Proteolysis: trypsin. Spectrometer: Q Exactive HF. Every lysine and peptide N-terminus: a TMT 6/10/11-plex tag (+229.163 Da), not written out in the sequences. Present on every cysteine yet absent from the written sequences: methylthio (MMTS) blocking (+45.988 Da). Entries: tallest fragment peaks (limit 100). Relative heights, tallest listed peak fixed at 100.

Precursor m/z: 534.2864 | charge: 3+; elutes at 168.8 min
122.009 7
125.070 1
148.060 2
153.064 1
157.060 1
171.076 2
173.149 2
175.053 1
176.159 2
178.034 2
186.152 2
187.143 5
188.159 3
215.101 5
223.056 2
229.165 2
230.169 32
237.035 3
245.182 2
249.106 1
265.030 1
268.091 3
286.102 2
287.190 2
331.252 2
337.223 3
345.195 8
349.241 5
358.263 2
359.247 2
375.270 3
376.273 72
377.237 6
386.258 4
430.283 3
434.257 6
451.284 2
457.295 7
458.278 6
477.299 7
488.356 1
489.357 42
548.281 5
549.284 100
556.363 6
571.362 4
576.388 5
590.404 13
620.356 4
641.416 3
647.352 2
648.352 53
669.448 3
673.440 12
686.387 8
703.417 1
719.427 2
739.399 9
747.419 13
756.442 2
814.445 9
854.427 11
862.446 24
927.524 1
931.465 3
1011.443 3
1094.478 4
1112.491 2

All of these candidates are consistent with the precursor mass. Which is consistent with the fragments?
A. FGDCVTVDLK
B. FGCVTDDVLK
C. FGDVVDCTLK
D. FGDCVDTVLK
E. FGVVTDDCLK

C: FGDVVDCTLK. Ion matches (b and y): 7 for A, 6 for B, 14 for C, 7 for D and 6 for E.

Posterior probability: 0.99
Matched peaks: {"y1": 376.27, "y2": 489.36, "y2^2+": 245.18, "y3": 590.40, "y4": 739.40, "y5": 854.43, "b1": 377.24, "b2": 434.26, "b3": 549.28, "b4": 648.35, "b5": 747.42, "b6": 862.45, "b7": 1011.44, "b8": 1112.49, "y1-18": 358.26, "y1-17": 359.25, "y3-17^2+": 287.19, "b8-18": 1094.48, "a1": 349.24, "a4": 620.36, "a5": 719.43, "internal DV": 215.10, "internal DC-28": 237.04, "internal DC": 265.03, "cleaved tag": 230.17}